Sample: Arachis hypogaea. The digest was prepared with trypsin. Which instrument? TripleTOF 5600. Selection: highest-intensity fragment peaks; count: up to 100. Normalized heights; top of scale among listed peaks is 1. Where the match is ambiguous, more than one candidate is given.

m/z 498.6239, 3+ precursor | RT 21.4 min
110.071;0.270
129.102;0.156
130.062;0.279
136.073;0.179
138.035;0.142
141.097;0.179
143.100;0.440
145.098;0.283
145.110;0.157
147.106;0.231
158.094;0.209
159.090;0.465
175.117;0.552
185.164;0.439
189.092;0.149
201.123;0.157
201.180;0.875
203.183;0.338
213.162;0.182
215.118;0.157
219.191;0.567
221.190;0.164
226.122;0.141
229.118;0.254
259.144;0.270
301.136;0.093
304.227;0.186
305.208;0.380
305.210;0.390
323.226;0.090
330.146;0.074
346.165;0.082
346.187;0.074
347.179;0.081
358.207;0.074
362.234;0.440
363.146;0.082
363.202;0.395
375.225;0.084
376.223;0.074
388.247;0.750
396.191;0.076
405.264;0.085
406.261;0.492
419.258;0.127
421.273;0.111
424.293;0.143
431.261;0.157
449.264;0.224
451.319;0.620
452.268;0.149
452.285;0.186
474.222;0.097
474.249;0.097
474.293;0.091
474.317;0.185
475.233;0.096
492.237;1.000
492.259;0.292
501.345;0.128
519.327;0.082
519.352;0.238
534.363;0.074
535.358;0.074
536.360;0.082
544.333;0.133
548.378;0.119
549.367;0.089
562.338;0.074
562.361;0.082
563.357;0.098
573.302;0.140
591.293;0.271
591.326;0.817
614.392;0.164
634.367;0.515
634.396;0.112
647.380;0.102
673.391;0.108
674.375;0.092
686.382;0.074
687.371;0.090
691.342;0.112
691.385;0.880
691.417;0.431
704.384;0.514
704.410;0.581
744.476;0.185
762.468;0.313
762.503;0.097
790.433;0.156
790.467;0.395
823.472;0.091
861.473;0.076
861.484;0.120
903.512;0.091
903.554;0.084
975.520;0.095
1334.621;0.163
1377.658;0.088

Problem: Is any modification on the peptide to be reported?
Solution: Yes, modified as follows: an iTRAQ 8-plex tag on the N-terminus.

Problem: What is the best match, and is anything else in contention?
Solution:
1) (itraq8)-TLDGVLVESTR - 99%

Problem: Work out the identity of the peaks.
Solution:
158.094 y1-NH3
175.117 y1
259.144 y2-NH3
363.202 y3
406.261 b1
474.222 y4-H2O
492.237 y4
519.352 b2
573.302 y5-H2O
634.367 b3
673.391 b4-H2O
686.382 y6-H2O
687.371 y6-NH3
691.385 b4
704.384 y6
762.468 a5
790.467 b5
903.554 b6
975.520 y9

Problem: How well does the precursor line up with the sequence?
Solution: The calculated m/z is 498.6207, so the error is +6.3 ppm.

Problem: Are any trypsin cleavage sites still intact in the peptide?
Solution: Zero missed sites.

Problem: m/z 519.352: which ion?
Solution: m/z 519.352 is labelled b2, which refers to the first 2 residues (TL), charge 1+.